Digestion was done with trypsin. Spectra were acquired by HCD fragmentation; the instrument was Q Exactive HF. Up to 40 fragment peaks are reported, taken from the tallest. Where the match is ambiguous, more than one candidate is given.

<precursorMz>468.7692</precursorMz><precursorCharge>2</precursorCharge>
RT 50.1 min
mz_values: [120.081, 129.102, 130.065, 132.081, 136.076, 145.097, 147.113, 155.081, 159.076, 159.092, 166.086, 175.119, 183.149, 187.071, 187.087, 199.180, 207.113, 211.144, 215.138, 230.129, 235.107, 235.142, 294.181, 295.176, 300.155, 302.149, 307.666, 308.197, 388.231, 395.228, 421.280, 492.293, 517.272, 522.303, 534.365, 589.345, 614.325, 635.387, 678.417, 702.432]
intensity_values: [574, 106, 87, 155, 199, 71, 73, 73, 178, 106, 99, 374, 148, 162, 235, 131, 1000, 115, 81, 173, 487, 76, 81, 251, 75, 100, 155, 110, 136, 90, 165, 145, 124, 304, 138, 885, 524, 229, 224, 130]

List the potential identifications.
SFLPGFLR
Est. probability: 0.95
Alternatives: nothing close

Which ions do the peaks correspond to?
120.081 [immonium F] | 155.081 [PG internal] | 175.119 [y1] | 183.149 [LP-CO internal] | 207.113 [a2] | 211.144 [LP internal] | 235.107 [b2] | 295.176 [y5++] | 302.149 [PGF internal] | 492.293 [y4] | 589.345 [y5] | 702.432 [y6]

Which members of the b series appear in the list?
b2.

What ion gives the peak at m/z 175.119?
The peak at m/z 175.119 is the ion y1, which here means the last residue (R), charge 1+.

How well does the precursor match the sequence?
m/z (calc) = 468.7687; error = +1.0 ppm.